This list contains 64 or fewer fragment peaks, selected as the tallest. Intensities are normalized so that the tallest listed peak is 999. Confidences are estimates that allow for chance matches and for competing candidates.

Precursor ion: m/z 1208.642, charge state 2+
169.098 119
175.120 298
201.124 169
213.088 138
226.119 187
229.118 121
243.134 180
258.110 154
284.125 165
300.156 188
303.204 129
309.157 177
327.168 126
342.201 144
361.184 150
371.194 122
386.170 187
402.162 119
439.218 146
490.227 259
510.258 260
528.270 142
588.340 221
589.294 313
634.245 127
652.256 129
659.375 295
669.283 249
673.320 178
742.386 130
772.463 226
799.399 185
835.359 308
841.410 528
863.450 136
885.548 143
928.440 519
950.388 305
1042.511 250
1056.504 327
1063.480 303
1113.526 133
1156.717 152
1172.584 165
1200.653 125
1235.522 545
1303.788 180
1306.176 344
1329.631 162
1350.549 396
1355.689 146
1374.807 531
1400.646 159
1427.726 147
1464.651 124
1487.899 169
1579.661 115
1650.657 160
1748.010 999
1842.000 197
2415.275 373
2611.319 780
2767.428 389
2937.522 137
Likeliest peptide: APDPSSNPYLAFSALLLAGLDGVK
Posterior probability: 90%
Mods: none
Elemental formula: C111H174N26O34
Monoisotopic mass: 2415.2686 Da
Intensity explained: 29%
Bonds covered: 12 of 23
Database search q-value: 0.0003
Species: Streptomyces rimosus
Measured neutral mass: 2415.269 Da
Residues the ladder does not order: A1-P2, P4-N7, P8-Y9, S13-L15, G19-D21, G22-K24
Interpreted peaks:
169.098 119 b2
175.120 298 ?
201.124 169 ?
213.088 138 ?
226.119 187 ?
229.118 121 ?
243.134 180 ?
258.110 154 ?
284.125 165 b3
300.156 188 ?
303.204 129 y3
309.157 177 ?
327.168 126 ?
342.201 144 ?
361.184 150 ?
371.194 122 ?
386.170 187 int. PSSN
402.162 119 ?
439.218 146 ?
490.227 259 ?
510.258 260 ?
528.270 142 ?
588.340 221 y6
589.294 313 ?
634.245 127 ?
652.256 129 b7-17
659.375 295 y7
669.283 249 b7
673.320 178 ?
742.386 130 ?
772.463 226 y8
799.399 185 ?
835.359 308 ?
841.410 528 ?
863.450 136 ?
885.548 143 y9
928.440 519 ?
950.388 305 ?
1042.511 250 ?
1056.504 327 ?
1063.480 303 ?
1113.526 133 b11
1156.717 152 y12
1172.584 165 ?
1200.653 125 ?
1235.522 545 ?
1303.788 180 y13
1306.176 344 ?
1329.631 162 b13-18
1350.549 396 ?
1355.689 146 ?
1374.807 531 y14
1400.646 159 b14-18
1427.726 147 ?
1464.651 124 ?
1487.899 169 y15
1579.661 115 ?
1650.657 160 ?
1748.010 999 y17
1842.000 197 ?
2415.275 373 ?
2611.319 780 ?
2767.428 389 ?
2937.522 137 ?

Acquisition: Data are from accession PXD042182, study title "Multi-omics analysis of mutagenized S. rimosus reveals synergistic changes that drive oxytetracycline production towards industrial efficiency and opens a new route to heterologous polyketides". Taxon: Streptomyces rimosus subsp. rimosus. Sample details: material: cells. Proteolytic enzyme: trypsin. The measurements were made on Q Exactive HF. Fragments with a clear isotope pattern were recalculated as singly charged ions.